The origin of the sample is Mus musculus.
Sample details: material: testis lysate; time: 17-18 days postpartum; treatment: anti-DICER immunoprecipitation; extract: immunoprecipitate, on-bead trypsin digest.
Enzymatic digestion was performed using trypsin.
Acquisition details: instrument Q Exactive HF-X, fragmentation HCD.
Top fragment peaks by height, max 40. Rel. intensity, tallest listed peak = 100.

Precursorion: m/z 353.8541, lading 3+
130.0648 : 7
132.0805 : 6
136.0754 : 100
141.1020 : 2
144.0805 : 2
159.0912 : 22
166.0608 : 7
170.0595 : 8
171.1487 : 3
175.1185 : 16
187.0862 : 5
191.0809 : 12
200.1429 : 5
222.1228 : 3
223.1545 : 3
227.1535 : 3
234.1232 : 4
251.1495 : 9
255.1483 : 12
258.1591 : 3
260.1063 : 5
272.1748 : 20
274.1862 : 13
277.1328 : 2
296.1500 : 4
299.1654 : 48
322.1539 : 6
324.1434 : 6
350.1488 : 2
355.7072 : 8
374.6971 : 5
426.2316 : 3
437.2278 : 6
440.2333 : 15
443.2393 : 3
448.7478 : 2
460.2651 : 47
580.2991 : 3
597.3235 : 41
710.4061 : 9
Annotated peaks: [(175.1185, "y1"), (274.1862, "y2"), (460.2651, "y3"), (597.3235, "y4"), (299.1654, "y4(2+)"), (710.4061, "y5"), (355.7072, "y5(2+)"), (448.7478, "y6(2+)"), (350.1488, "b2"), (443.2393, "y3-NH3"), (222.1228, "y3-NH3(2+)"), (580.2991, "y4-NH3"), (440.2333, "y6-NH3(2+)"), (322.1539, "a2"), (223.1545, "int LH-CO"), (251.1495, "int LH"), (296.1500, "int HW-CO"), (324.1434, "int HW"), (437.2278, "int WLH"), (136.0754, "Y immonium"), (159.0912, "W immonium")]
Peptide: YWLHWVR (prob. 50%); else YWIHWVR (prob. 50%)
Observed mass: 1058.540 Da